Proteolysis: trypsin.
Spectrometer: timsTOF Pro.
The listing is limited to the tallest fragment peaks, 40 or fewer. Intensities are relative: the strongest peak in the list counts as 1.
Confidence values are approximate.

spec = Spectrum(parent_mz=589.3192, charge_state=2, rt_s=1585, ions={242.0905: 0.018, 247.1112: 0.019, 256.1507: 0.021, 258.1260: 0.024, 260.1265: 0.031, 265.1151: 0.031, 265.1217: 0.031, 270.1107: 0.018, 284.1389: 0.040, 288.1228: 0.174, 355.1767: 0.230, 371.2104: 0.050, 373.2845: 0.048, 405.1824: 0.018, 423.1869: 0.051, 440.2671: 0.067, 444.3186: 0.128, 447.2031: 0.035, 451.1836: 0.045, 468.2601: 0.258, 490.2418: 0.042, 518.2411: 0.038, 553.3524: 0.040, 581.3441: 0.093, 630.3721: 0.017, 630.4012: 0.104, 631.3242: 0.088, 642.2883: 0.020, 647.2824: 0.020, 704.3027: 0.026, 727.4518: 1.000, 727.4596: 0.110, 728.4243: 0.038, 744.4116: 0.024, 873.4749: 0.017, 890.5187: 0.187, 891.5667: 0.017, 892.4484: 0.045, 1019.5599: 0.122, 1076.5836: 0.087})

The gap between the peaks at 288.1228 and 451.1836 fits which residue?
The spacing of 163.0608 matches tyrosine (Y), whose residue mass is 163.0633.

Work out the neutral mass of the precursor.
With 1.00728 as the proton mass, (m/z − 1.00728) × 2 = 1176.624 Da.

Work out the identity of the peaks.
373.2845 y3 +IIK, 444.3186 y4 +A, 630.4012 y5 +W, 727.4518 y6 +P, 890.5187 y7 +Y, 1019.5599 y8 +E, 1076.5836 y9 +G, 288.1228 b3 +TGE, 451.1836 b4 +Y, 270.1107 b3-H2O, 260.1265 a3, 423.1869 a4, 258.1260 int(WA), 284.1389 int(PW), 355.1767 int(PWA), 371.2104 int(WAI), 447.2031 int(YPW), 468.2601 int(PWAI), 518.2411 int(YPWA), 581.3441 int(PWAII)

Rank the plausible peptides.
1. TGEYPWAIIK | 0.99

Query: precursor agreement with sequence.
By calculation the m/z is 589.3162, which means an error of +5.0 ppm.

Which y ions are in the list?
y3, y4, y5, y6, y7, y8 and y9.